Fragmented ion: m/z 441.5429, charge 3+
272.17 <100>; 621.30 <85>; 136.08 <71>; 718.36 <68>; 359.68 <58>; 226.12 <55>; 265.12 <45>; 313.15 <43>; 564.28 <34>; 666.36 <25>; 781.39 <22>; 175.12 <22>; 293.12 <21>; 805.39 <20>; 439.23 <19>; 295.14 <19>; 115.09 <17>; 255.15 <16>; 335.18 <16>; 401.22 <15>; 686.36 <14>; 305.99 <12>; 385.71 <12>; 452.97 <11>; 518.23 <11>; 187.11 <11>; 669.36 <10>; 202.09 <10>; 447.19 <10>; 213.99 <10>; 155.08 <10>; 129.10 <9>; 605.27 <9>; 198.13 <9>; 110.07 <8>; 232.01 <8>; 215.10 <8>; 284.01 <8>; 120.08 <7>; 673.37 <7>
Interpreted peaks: 136.08 imm(Y) | 155.08 int PG | 175.12 y1 | 198.13 int PQ-CO | 226.12 int PQ | 255.15 y2-NH3 | 265.12 a2 | 272.17 y2 | 293.12 b2 | 295.14 int PQS-H2O | 313.15 int PQS | 359.68 y6^2 | 401.22 y3 | 447.19 int PGYE | 518.23 b4 | 564.28 y4 | 605.27 b5 | 621.30 y5 | 718.36 y6 | 805.39 y7
Sequence: YEPQSPGYEPR
Match confidence: 99%
Precursor error: +9.8 ppm
Bonds covered: 8 of 10
Protein: Zinc finger protein 768 (ZNF768, Q9H5H4)
Location: 121-131
Protein's organism: Homo sapiens
Precursor neutral mass: 1321.607 Da
Residues the ladder does not order: Y1-E2, P3-Q4

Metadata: Biological source: Homo sapiens. Enzyme: trypsin. The experiment used HCD for fragmentation.